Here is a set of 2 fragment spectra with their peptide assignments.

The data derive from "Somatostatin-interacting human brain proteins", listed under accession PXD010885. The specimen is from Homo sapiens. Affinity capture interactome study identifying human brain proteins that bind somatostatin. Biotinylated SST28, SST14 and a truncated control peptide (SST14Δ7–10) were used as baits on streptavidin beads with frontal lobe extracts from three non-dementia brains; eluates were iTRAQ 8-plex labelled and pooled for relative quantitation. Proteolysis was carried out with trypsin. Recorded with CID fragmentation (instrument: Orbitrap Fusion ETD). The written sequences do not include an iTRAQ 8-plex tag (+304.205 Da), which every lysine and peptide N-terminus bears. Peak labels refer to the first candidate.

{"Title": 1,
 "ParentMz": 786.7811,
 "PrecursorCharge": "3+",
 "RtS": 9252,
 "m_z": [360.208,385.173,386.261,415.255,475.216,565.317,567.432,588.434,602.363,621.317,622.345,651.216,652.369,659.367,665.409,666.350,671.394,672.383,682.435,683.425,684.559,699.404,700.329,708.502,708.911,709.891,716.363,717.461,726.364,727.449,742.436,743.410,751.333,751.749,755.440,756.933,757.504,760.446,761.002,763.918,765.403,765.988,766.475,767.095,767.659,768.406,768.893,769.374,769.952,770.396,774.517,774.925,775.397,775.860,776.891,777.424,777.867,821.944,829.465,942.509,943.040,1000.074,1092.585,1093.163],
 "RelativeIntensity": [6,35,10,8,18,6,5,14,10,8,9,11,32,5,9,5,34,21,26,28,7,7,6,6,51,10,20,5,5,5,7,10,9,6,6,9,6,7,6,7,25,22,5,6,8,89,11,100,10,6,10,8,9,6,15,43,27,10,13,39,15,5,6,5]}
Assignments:
| m/z | ion |
|---|---|
| 360.21 | y3 |
| 475.22 | y4 |
| 716.36 | y6 |
| 829.47 | y7 |
| 942.51 | y8 |
| 768.89 | y14-H2O 2+ |
| 769.37 | y14-NH3 2+ |
Candidate sequences:
#1 ILTATVDNANVLLQIDNAR (confidence 0.90)
Modifications: only the fixed ones; Elemental formula: C95[13C]7H176N29[15N]O33; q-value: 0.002; Organism: Homo sapiens

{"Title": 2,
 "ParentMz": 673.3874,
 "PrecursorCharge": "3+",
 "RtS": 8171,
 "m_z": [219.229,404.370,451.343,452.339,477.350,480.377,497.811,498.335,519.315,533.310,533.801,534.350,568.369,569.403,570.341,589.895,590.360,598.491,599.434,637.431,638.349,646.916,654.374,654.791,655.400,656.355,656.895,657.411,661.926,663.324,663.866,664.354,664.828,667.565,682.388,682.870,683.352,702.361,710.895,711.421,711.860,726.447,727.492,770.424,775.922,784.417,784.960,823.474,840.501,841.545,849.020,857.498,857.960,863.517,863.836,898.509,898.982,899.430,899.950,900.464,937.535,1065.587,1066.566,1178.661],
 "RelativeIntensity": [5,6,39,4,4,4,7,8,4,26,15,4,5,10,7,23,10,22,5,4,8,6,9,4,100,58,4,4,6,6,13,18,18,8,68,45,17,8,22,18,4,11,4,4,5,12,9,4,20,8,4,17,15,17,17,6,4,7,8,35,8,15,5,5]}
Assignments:
| m/z | ion |
|---|---|
| 655.40 | y3 |
| 726.45 | y4 |
| 840.50 | y5 |
| 519.32 | b2 |
| 937.54 | b6 |
| 1065.59 | b8 |
| 1178.66 | b9 |
| 823.47 | y5-NH3 |
Candidate sequences:
#1 VDFSLAGALNAGFK (confidence 0.90)
Modifications: only the fixed ones; Elemental formula: C79[13C]14H148N22[15N]2O25; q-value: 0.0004; Organism: Homo sapiens